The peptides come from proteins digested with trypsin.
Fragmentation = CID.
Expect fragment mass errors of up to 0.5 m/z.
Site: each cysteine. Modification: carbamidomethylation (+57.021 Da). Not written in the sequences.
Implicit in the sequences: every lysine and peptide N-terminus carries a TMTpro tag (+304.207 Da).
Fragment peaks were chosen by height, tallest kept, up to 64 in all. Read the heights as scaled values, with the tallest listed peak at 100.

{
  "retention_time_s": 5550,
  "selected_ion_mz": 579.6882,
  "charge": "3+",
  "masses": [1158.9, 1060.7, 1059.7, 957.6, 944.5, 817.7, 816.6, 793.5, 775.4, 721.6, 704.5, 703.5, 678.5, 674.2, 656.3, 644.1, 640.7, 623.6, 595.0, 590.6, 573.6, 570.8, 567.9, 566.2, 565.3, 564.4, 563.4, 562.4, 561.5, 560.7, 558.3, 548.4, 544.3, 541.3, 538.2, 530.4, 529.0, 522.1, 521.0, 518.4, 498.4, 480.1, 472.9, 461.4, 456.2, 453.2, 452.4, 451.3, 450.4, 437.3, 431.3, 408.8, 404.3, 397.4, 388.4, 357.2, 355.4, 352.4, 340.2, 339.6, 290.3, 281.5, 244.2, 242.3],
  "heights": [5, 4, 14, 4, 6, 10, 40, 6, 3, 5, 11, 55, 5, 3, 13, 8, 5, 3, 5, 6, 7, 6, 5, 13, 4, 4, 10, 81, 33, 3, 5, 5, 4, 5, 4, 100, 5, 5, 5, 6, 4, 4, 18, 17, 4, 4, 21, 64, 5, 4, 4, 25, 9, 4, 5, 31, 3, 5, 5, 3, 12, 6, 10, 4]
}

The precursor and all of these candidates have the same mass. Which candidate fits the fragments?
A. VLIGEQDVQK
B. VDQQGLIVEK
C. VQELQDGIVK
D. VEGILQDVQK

Option D.

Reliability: 99%
Peak annotations: 451.3 y1 +K; 290.3 y2(2+) +Q; 678.5 y3 +V; 793.5 y4 +D; 461.4 y5(2+) +Q; 404.3 b1 +V; 590.6 b3 +EG; 703.5 b4 +I; 816.6 b5 +L; 408.8 b5(2+); 944.5 b6 +Q; 472.9 b6(2+); 1059.7 b7 +D; 530.4 b7(2+); 644.1 b9(2+) +VQ; 561.5 y2-H2O; 562.4 a3; 452.4 y1+i; 704.5 b4+i; 817.7 b5+i; 1060.7 b7+i